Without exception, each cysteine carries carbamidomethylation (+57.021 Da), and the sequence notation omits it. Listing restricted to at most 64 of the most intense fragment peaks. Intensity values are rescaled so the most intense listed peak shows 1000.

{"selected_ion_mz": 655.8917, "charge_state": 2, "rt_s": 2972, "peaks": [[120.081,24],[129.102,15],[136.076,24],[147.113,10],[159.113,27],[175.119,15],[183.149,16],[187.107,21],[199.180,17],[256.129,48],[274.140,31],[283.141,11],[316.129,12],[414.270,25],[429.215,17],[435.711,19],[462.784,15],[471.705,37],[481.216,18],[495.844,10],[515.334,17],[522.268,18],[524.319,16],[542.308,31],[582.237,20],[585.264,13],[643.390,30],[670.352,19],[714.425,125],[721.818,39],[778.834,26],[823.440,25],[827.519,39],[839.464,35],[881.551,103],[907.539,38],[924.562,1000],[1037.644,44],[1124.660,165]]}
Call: SVSLPLAQILNR
Certainty: 0.99
Molecular formula: C58H103N17O17 | Precursor mass error: -2.2 ppm | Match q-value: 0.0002 | Neutral mass: 1309.769 Da
Annotation: {"924.562": "y8", "714.425": "y6", "256.129": "b3-H2O", "1037.644": "y9", "827.519": "y7", "907.539": "y8-NH3", "274.140": "b3", "643.390": "y5", "159.113": "a2", "187.107": "b2", "515.334": "y4", "175.119": "y1", "462.784": "y8++"}

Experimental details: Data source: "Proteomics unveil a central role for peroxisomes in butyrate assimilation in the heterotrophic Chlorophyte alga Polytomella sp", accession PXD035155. The material is from Polytomella sp. SAG 198.80. Proteins were cut into peptides with trypsin. Acquired on Q Exactive HF.